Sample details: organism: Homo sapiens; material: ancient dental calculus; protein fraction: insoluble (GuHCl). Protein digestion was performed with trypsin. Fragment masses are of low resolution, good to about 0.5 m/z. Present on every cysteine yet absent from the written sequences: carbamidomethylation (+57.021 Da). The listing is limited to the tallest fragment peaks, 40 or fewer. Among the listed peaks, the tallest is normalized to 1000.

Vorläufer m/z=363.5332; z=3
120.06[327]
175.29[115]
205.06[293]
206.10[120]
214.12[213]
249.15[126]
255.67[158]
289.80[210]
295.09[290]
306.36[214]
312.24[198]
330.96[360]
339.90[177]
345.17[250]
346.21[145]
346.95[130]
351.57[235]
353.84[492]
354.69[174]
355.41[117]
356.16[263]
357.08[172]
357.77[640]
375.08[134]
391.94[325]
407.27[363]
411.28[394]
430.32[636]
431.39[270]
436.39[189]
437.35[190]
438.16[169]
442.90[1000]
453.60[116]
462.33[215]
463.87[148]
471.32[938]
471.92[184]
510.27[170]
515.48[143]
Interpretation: FGSSVTVVHR - 0.99
Elemental formula: C48H77N15O14; Calculated monoisotopic mass: 1087.5774 Da; Error: +0.3 ppm; Explained intensity: 44%; Bonds covered: 7 of 9; Neutral mass: 1087.578 Da
Peak labels: y(1) 175.29; y(2) 312.24; y(3) 411.28; y(4) 510.27; y(5)(2+) 306.36; y(8)(2+) 442.90; y(9)(2+) 471.32; b(2) 205.06; b(7)(2+) 339.90; b(7)-H2O(2+) 330.96; p-H2O(3+) 357.77; F immonium 120.06